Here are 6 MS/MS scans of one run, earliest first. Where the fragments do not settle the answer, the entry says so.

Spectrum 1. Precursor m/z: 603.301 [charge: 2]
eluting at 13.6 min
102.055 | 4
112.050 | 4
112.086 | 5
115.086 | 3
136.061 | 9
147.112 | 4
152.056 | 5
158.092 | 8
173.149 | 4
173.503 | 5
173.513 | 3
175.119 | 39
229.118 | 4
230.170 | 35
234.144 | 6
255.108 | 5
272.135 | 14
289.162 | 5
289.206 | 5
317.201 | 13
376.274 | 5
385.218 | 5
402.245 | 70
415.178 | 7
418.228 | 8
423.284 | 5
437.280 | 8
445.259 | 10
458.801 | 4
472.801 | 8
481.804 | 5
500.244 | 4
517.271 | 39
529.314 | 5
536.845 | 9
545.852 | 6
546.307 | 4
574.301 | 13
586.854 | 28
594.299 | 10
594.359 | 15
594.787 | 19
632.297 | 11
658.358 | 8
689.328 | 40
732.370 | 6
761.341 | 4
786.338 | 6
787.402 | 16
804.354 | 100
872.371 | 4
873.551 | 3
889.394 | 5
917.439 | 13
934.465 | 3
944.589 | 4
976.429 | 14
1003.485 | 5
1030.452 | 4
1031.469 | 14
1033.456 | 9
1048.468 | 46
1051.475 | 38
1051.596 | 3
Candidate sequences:
1. [TMT6plex]-SQEDDLNR, probability 0.99
Formula: C45[13C]4H81N14[15N]O20
Assignments: 102.055 is Imm-E; 112.086 is Imm-R-NH3; 158.092 is y1-NH3; 175.119 is y1; 229.118 is internal DL; 230.170 is intact tag; 272.135 is y2-NH3; 289.162 is y2; 289.206 is a1; 317.201 is b1; 385.218 is y3-NH3; 402.245 is y3; 445.259 is b2; 500.244 is y4-NH3; 517.271 is y4; 546.307 is a3; 574.301 is b3; 594.299 is prec-H2O 2+; 594.787 is prec-NH3 2+; 632.297 is y5; 689.328 is b4; 761.341 is y6; 786.338 is b5-H2O; 804.354 is b5; 872.371 is y7-NH3; 889.394 is y7; 917.439 is b6

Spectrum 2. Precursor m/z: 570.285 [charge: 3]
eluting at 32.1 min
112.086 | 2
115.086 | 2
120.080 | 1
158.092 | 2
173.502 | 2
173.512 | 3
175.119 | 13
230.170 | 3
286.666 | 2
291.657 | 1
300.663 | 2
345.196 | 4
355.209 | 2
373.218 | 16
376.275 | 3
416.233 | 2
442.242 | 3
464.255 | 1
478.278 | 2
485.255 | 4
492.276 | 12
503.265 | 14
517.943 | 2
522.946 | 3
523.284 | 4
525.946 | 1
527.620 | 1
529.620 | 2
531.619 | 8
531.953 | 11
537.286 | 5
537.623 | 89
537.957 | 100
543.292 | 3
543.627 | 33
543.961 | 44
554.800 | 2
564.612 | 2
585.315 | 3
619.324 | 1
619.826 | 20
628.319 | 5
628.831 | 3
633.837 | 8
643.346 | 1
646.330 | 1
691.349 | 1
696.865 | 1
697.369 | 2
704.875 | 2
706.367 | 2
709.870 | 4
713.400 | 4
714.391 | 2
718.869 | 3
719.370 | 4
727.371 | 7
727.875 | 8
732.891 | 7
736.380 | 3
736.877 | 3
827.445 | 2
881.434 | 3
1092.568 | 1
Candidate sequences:
1. [TMT6plex]-DASPINRWS[Phospho]PTR, probability 0.99
Formula: C68[13C]4H115N21[15N]O24P
Assignments: 112.086 is Imm-R-NH3; 158.092 is y1-NH3; 175.119 is y1; 230.170 is intact tag; 345.196 is b1; 355.209 is y3-H2O; 373.218 is y3; 416.233 is b2; 442.242 is y4-H3PO4; 485.255 is b3-H2O; 492.276 is b7 2+; 503.265 is b3; 537.623 is prec-H3PO4 3+; 537.957 is prec-H3PO4 3+ isotope; 554.800 is y9-H3PO4 2+; 564.612 is prec-NH3 3+; 585.315 is b8 2+; 619.826 is b9-H3PO4 2+; 628.319 is y5-H3PO4; 633.837 is y11-H3PO4 2+; 713.400 is b5; 718.869 is b11-H3PO4 2+; 719.370 is b11-H3PO4 2+ isotope; 827.445 is b6

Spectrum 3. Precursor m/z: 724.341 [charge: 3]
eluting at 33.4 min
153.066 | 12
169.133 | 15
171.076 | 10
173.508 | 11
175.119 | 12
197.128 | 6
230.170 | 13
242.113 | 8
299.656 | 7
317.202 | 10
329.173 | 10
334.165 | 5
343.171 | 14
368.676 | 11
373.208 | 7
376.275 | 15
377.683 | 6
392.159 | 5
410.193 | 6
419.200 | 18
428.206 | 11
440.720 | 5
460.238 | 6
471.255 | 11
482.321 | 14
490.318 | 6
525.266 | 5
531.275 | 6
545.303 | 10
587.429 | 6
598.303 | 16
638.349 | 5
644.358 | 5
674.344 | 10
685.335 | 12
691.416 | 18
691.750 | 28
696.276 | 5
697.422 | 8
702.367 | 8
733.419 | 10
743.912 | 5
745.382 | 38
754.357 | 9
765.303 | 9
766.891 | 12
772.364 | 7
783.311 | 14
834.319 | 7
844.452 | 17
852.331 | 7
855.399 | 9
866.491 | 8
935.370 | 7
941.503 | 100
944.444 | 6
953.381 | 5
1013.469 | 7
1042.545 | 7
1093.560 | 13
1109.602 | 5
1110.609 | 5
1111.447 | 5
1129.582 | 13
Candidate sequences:
1. [TMT6plex]-SPS[Phospho]DSSTASTPVAEQIER, probability 0.85
2. [TMT6plex]-S[Phospho]PSDSSTASTPVAEQIER, probability 0.15
Localization is not certain.
Formula: C83[13C]4H145N23[15N]O38P
Assignments, assuming the first: 169.133 is internal PV-CO; 175.119 is y1; 197.128 is internal PV; 230.170 is intact tag; 317.202 is b1; 471.255 is y8 2+; 525.266 is internal PVAEQ; 545.303 is y4; 598.303 is b4-H3PO4; 638.349 is internal PVAEQI; 674.344 is y5; 685.335 is b5-H3PO4; 696.276 is b4; 745.382 is y6; 765.303 is b5-H2O; 772.364 is b6-H3PO4; 783.311 is b5; 844.452 is y7; 852.331 is b6-H2O; 941.503 is y8; 944.444 is b8-H3PO4; 953.381 is b7-H2O; 1042.545 is y9; 1111.447 is b9-H2O; 1129.582 is y10

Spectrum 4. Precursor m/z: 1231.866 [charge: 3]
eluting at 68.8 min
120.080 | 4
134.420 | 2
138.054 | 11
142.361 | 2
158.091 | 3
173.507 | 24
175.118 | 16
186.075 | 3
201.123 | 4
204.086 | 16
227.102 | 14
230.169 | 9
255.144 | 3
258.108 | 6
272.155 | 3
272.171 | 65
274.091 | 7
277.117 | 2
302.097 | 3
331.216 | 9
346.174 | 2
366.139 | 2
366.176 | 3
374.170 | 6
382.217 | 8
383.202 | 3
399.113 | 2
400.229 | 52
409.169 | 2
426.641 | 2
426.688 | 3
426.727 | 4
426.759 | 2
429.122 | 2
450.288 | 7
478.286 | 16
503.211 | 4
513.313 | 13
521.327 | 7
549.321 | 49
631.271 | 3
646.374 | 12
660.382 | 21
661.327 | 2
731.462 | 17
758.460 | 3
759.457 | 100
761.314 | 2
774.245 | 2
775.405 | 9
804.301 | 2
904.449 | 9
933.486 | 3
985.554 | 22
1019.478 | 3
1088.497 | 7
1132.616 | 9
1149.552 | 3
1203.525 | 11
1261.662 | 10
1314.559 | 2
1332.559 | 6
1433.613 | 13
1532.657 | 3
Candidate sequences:
1. [TMT6plex]-TFAPLPEFEQEEDDGEVTEDS[Phospho]DEDFIQPR, probability 0.99
Formula: C154[13C]4H231N35[15N]O64P
Assignments: 120.080 is Imm-F; 158.091 is y1-NH3; 175.118 is y1; 201.123 is internal VT; 227.102 is internal PE; 230.169 is intact tag; 255.144 is y2-NH3; 258.108 is internal EQ; 272.171 is y2; 277.117 is internal EF; 302.097 is internal DGE; 331.216 is b1; 374.170 is internal PEF; 382.217 is y3-H2O; 383.202 is y3-NH3; 400.229 is y3; 450.288 is a2; 478.286 is b2; 503.211 is internal PEFE; 513.313 is y4; 521.327 is a3; 549.321 is b3; 631.271 is internal PEFEQ; 646.374 is b4; 660.382 is y5; 731.462 is a5; 759.457 is b5; 775.405 is y6; 904.449 is y7; 985.554 is b7; 1019.478 is y8; 1088.497 is y9-H3PO4; 1132.616 is b8; 1203.525 is y10-H3PO4; 1261.662 is b9; 1332.559 is y11-H3PO4; 1433.613 is y12-H3PO4

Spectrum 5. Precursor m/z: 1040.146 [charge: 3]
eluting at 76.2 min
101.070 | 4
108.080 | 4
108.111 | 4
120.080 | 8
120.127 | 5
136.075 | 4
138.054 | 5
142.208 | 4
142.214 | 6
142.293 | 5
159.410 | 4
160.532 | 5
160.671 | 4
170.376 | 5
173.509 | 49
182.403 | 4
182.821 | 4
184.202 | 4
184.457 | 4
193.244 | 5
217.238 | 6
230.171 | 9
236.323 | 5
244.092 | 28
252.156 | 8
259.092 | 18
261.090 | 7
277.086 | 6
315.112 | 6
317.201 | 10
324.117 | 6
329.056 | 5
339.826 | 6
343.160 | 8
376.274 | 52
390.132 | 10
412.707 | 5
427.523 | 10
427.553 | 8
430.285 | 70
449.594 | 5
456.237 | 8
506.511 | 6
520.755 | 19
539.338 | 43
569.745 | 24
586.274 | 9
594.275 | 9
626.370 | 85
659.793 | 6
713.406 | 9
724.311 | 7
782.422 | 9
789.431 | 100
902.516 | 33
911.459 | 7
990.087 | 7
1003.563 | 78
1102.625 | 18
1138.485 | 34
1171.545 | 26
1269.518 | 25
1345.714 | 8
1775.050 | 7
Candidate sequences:
1. [TMT6plex]-SLPGES[Phospho]EEMM[Oxidation]EEVDQVTLYSYK[TMT6plex], probability 0.99
Formula: C126[13C]8H211N26[15N]2O50PS2
Assignments: 101.070 is Imm-Q; 136.075 is Imm-Y; 230.171 is intact tag; 244.092 is internal DQ; 259.092 is internal EE; 261.090 is internal EM; 277.086 is internal M[Oxidation]E; 317.201 is b1; 343.160 is internal VDQ; 376.274 is y1; 390.132 is internal EEM; 430.285 is b2; 539.338 is y2; 626.370 is y3; 713.406 is b5; 782.422 is b6-H3PO4; 789.431 is y4; 902.516 is y5; 911.459 is b7-H3PO4; 1003.563 is y6; 1102.625 is y7; 1138.485 is b8; 1171.545 is b9-H3PO4; 1269.518 is b9; 1345.714 is y9

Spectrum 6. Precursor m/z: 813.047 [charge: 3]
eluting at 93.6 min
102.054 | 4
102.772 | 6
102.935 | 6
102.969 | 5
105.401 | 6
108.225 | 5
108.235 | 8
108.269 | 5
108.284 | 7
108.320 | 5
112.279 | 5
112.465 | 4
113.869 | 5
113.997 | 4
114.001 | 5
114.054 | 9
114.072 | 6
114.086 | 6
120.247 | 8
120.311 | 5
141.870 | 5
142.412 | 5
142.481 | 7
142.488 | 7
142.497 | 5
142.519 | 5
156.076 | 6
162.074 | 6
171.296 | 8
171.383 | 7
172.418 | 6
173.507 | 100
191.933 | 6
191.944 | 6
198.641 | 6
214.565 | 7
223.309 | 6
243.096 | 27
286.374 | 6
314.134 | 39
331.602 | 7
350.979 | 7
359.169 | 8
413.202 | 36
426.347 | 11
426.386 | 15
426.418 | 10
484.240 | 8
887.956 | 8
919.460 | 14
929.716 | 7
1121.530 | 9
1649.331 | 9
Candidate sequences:
1. [Acetyl]-AEAVAAPIS[Phospho]PWTMAATIQAMER, probability 0.75
2. [Acetyl]-AEAVAAPISPWT[Phospho]MAATIQAMER, probability 0.15
Localization is not certain.
Assignments, assuming the first: 102.054 is Imm-E; 114.054 is b1; 243.096 is b2; 314.134 is b3; 413.202 is b4; 484.240 is b5; 919.460 is y8; 1121.530 is y10

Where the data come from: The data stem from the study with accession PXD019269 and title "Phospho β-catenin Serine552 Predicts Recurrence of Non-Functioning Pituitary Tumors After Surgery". Sample organism: Homo sapiens. Phosphoproteomic comparison of non-functioning pituitary neuroendocrine tumours grouped as non-invasive/non-recurrent, invasive and recurrent, aiming to find phosphorylation markers of recurrence after surgery. Tumour lysates were pooled per subgroup, TMT 4-plex labelled, combined, fractionated into 12 fractions and each fraction run in duplicate. The sample: material: pituitary tumour tissue; clinical group: non-functioning pituitary tumour; extract: TiO2 phosphopeptide enrichment; tmt channels: non-invasive/non-recurrent (126), invasive (127, 129), recurrent (130); fraction: bRPLC fraction 12. The sample was digested using trypsin. The measurements used LTQ Orbitrap as the mass spectrometer and HCD for fragmentation.